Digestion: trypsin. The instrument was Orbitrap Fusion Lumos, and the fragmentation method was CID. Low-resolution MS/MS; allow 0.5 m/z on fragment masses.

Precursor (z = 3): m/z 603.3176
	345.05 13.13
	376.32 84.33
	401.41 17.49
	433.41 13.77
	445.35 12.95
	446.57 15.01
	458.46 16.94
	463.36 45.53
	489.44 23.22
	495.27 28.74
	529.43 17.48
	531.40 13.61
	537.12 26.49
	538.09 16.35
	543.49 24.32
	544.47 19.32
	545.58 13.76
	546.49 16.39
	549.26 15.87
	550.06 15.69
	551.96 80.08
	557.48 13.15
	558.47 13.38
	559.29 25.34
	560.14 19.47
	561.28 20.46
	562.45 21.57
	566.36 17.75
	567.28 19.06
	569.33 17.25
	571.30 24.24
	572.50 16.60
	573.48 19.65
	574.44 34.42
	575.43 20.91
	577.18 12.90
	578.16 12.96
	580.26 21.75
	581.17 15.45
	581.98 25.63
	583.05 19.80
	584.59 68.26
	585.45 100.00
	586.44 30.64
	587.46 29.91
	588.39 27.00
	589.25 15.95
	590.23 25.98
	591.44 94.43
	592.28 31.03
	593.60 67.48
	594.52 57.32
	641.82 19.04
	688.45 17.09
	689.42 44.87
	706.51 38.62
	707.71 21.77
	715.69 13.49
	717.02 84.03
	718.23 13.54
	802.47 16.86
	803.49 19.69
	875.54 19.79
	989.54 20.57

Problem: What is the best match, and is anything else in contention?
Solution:
  [TMT6plex]-SEGWWNLDQSK[TMT6plex] (high)

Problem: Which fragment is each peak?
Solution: 376.32 (y1); 463.36 (y2); 591.44 (y3); 706.51 (y4); 689.42 (b4); 875.54 (b5); 989.54 (b6); 495.27 (b6 2+); 551.96 (b7 2+); 717.02 (b10 2+); 445.35 (y2-H2O); 574.44 (y3-NH3); 688.45 (y4-H2O); 592.28 (y3 isotope); 707.71 (y4 isotope)

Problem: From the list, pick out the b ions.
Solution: b4, b5, b6, b7 and b10.